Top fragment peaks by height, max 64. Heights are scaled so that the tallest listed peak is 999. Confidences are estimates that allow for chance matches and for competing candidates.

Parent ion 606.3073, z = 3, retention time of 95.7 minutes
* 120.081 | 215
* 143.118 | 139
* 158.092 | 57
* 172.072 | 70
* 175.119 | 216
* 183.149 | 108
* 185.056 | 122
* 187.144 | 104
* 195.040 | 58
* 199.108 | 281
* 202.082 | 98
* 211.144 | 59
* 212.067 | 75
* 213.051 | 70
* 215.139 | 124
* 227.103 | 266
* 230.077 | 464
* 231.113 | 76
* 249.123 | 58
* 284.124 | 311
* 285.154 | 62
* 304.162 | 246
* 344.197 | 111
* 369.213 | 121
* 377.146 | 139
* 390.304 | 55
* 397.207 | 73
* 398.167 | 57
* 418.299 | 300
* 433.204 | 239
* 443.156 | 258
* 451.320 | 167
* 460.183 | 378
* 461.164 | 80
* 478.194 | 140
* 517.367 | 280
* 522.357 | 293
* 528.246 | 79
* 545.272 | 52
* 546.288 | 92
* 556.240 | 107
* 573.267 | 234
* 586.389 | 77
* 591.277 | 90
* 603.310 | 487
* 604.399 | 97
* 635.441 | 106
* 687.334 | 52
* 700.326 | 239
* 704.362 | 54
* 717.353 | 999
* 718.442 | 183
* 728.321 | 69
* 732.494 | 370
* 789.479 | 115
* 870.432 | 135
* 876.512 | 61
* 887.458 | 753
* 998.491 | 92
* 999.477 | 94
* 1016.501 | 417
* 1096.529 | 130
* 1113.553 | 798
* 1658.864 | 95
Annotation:
- y1, 175.12
- y2, 304.16
- y3, 433.20
- y4, 546.29
- y5, 603.31
- y6, 717.35
- y8, 887.46
- y9, 1016.50
- y10, 1113.55
- b2, 230.08
- b3, 377.15
- b4, 478.19
- b5, 591.28
- b6, 704.36
- y1-NH3, 158.09
- y6-NH3, 700.33
- y8-NH3, 870.43
- y9-H2O, 998.49
- y9-NH3, 999.48
- y10-NH3, 1096.53
- b2-H2O, 212.07
- b2-NH3, 213.05
- b4-H2O, 460.18
- b4-NH3, 461.16
- b5-H2O, 573.27
- b6-NH3, 687.33
- a2, 202.08
- NG internal, 172.07
- IP-CO internal, 183.15
- TL-CO internal, 187.14
- PE-CO internal, 199.11
- IP internal, 211.14
- TL internal, 215.14
- PE internal, 227.10
- FT-H2O internal, 231.11
- FT internal, 249.12
- PEG internal, 284.12
- GIN internal, 285.15
- IPEG internal, 397.21
- Imm-F, 120.08
First choice: DNFTLIPEGINGIEER - 99%
Modified residues: none
Intensity explained: 72%
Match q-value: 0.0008
Precursor neutral mass: 1815.900 Da
Order taken from the database: D1-N2, G9-I10

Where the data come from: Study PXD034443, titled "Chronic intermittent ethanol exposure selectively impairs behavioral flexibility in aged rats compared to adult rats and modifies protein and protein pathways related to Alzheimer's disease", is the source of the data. Origin (species): Rattus norvegicus. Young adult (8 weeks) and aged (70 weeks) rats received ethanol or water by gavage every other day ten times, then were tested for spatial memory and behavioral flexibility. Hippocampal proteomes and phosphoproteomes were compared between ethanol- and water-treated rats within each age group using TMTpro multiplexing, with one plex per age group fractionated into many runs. Experimental condition: material: hippocampus; time: young adult (8 weeks old at start); tmt mix: ethanol gavage and water gavage rats; fraction: 9. Digestion protease: trypsin. These spectra were measured on Q Exactive HF.